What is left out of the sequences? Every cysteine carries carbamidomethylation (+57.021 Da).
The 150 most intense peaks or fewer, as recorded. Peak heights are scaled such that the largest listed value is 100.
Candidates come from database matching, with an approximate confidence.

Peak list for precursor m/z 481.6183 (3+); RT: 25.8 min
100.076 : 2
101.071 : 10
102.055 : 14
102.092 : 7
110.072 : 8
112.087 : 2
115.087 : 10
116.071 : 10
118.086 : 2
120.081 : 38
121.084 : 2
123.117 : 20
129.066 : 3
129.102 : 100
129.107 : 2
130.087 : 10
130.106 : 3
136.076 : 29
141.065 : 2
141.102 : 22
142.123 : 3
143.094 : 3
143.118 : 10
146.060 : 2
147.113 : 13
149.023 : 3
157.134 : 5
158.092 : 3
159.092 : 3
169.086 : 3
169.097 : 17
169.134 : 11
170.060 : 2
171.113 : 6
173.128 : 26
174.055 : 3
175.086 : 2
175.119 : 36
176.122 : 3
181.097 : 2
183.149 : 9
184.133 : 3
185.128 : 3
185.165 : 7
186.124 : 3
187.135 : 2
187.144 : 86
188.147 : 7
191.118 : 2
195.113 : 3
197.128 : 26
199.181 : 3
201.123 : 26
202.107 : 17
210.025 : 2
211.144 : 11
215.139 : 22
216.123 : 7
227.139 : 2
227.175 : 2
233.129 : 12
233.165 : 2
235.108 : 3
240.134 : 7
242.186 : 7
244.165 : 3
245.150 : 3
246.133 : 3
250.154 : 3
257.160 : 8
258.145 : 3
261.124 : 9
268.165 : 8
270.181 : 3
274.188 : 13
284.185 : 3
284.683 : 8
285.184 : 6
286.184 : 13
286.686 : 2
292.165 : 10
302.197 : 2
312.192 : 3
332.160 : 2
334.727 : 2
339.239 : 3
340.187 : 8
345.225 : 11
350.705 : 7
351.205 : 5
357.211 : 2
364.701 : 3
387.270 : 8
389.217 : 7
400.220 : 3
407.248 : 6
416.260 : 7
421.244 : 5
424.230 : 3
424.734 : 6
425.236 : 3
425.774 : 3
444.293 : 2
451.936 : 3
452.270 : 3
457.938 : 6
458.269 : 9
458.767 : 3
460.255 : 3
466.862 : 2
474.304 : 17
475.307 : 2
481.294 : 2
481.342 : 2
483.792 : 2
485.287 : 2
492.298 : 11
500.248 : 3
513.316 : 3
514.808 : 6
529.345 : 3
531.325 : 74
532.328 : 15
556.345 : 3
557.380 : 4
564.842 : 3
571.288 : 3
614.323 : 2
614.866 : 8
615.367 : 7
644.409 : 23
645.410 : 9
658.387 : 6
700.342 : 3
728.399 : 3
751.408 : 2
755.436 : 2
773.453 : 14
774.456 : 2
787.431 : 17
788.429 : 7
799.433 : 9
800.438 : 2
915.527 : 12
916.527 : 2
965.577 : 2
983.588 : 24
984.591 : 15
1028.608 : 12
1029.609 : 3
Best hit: APYKPLELGSLVR
Estimated probability: 99%
Monoisotopic mass: 1441.8293 Da; Error: +2.6 ppm; Explained intensity: 34%; Bonds covered: 11 of 12; Protein: Uncharacterized protein (Cthe_1034, A3DE87); Species: Acetivibrio thermocellus; Measured neutral mass: 1441.833 Da; Order not shown by the fragments: P5-L6
Matched peaks:
ion	m/z
y5	531.325
y1	175.119
imm. Y	136.076
y9	983.588
y6	644.409
a2	141.102
b2	169.097
y4	474.304
y9 isotope	984.591
y5 isotope	532.328
imm. E	102.055
y7	773.453
y2	274.188
y9^2+	492.298
b7	799.433
y12^3+ isotope	458.269
y6 isotope	645.410
y2-NH3	257.160
y3	387.270
internal PLE	340.187
internal PYK	389.217
internal LGS-H2O	240.134
y12^3+	457.938
internal LGS	258.145
y10^2+	556.345
y1 isotope	176.122
y1-NH3	158.092
internal KPL	339.239
internal PYKPLE	728.399
b4	460.255
b7^2+	400.220
y5-H2O	513.316
imm. R-NH3	112.087
b3	332.160
b7 isotope	800.438
y7-H2O	755.436
y7 isotope	774.456
y9-H2O	965.577
internal GSLV	357.211
y4 isotope	475.307

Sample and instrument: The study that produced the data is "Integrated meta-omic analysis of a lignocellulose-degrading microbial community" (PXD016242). Peptides were produced with trypsin as the protease. Instrument: Q Exactive, HCD.